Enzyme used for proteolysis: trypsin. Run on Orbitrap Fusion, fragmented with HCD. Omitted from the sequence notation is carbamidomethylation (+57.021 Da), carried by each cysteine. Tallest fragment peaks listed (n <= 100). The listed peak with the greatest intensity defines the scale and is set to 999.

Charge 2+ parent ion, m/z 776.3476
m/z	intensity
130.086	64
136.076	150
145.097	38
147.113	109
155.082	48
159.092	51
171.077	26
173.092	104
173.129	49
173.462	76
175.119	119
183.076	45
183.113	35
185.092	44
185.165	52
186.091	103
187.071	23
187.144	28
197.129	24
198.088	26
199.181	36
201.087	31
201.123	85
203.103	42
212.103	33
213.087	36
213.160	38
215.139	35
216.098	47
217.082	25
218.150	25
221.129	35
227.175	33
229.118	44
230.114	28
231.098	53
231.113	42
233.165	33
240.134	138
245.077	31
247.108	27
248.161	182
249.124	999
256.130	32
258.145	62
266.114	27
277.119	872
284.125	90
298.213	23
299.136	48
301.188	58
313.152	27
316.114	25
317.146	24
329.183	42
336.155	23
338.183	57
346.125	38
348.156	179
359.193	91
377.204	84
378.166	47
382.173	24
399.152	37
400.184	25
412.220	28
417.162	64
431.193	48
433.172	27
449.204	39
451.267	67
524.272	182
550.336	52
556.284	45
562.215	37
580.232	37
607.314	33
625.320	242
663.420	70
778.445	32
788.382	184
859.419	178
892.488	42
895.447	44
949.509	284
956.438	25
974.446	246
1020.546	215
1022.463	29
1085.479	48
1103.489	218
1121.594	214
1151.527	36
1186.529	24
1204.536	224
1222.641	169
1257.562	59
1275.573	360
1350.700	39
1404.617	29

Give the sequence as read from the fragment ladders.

The precursor appears at m/z 776.3476 with charge 2+; its neutral mass is 1550.681 Da.

The y ladder begins at 19.018 (water plus a proton) and is read from the C-terminus:
y1 147.113: +128.095 = K
y2 248.161: +101.048 = T
y3 377.204: +129.043 = E
y4 524.272: +147.068 = F
y5 625.320: +101.048 = T
y6 788.382: +163.062 = Y
y7 859.419: +71.037 = A
y8 974.446: +115.027 = D
y9 1103.489: +129.043 = E
y10 1204.536: +101.047 = T
y11 1275.573: +71.037 = A
y12 1404.617: +129.044 = E
Last y -> MH+ (whole peptide): 147.07 = F

b ladder as read from the N-terminus, with a proton (1.007) as the base:
b2 277.119: +276.112 = possibly E + F (order not shown)
b3 348.156: +71.037 = A
b4 449.204: +101.048 = T

The matched sequence, FEATEDAYTFETK, has a theoretical mass of 1550.678 Da.

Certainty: 99%
Explained peaks: 130.086 y1-17; 136.076 imm. Y; 145.097 internal-AT-28; 147.113 y1; 155.082 internal-AT-18; 173.092 internal-AT; 183.076 internal-EA-18; 187.071 internal-DA; 201.087 internal-EA; 203.103 internal-TE-28; 213.087 internal-TE-18; 217.082 internal-ED-28; 231.098 internal-TE; 245.077 internal-ED; 248.161 y2; 249.124 a2; 277.119 b2; 316.114 internal-EDA; 336.155 internal-AYT; 346.125 internal-TED; 348.156 b3; 359.193 y3-18; 377.204 y3; 378.166 internal-TFE; 417.162 internal-ATED; 431.193 b4-18; 449.204 b4; 524.272 y4; 607.314 y5-18; 625.320 y5; 788.382 y6; 859.419 y7; 956.438 y8-18; 974.446 y8; 1085.479 y9-18; 1103.489 y9; 1186.529 y10-18; 1204.536 y10; 1257.562 y11-18; 1275.573 y11; 1404.617 y12